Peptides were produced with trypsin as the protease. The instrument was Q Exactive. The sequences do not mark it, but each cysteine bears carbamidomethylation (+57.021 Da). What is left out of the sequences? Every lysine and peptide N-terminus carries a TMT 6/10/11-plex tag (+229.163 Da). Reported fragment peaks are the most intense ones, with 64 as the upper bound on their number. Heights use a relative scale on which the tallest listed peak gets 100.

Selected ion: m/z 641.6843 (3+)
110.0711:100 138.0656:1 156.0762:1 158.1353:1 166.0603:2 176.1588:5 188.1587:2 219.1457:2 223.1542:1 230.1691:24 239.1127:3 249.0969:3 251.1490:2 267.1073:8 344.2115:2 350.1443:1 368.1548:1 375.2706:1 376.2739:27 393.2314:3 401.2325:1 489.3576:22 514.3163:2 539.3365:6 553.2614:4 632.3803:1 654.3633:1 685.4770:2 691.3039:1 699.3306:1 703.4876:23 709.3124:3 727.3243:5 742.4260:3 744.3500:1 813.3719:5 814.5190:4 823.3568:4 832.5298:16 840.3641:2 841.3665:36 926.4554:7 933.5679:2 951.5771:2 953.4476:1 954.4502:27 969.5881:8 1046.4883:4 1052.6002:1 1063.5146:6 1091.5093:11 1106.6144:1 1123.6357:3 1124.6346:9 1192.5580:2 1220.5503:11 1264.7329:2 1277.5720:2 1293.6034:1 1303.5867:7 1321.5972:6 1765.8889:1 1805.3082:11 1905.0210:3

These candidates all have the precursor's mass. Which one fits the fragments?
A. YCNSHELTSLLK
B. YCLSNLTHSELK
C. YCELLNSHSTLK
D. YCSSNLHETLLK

D, YCSSNLHETLLK.

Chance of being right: 99%
Annotated peaks: y1 at 376.27, y2 at 489.36, y4 at 703.49, y5 at 832.53, y6 at 969.59, b1 at 393.23, b2 at 553.26, b4 at 727.32, b5 at 841.37, b6 at 954.45, b7 at 1091.51, b8 at 1220.55, b9 at 1321.60, y4-H2O at 685.48, y5-H2O at 814.52, y6-H2O at 951.58, b4-H2O at 709.31, b5-H2O at 823.36, b9-H2O at 1303.59, a4 at 699.33, a5 at 813.37, a6 at 926.46, a7 at 1063.51, a8 at 1192.56, a9 at 1293.60, int. LH-CO at 223.15, int. HE-CO at 239.11, int. HE-H2O at 249.10, int. LH at 251.15, int. HE at 267.11, int. HET-H2O at 350.14, int. HET at 368.15, imm(H) at 110.07, intact tag at 230.17